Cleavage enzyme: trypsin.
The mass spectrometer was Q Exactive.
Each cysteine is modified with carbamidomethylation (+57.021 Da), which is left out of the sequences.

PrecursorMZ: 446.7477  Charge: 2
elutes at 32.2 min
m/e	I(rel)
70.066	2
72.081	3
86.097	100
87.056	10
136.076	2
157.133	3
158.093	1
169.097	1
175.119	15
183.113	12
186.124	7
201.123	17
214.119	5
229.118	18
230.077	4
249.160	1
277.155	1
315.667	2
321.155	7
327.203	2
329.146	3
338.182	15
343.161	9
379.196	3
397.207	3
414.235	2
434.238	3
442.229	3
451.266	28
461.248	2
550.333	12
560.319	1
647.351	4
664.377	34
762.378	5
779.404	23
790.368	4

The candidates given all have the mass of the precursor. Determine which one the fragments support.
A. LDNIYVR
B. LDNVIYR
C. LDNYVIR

Option: B; peptide: LDNVIYR.

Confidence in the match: almost certain, 99%
Annotation: 86.097 is imm. L/I; 664.377 is y5; 451.266 is y3; 779.404 is y6; 229.118 is b2; 201.123 is a2; 175.119 is y1; 338.182 is y2; 550.333 is y4; 87.056 is imm. N; 343.161 is b3; 321.155 is y2-NH3; 186.124 is internal NV-CO; 762.378 is y6-NH3; 214.119 is internal NV; 230.077 is internal DN; 647.351 is y5-NH3; 72.081 is imm. V; 329.146 is internal DNV; 434.238 is y3-NH3; 442.229 is b4; 414.235 is a4; 327.203 is internal NVI; 136.076 is imm. Y; 277.155 is internal IY; 249.160 is internal IY-CO; 158.093 is y1-NH3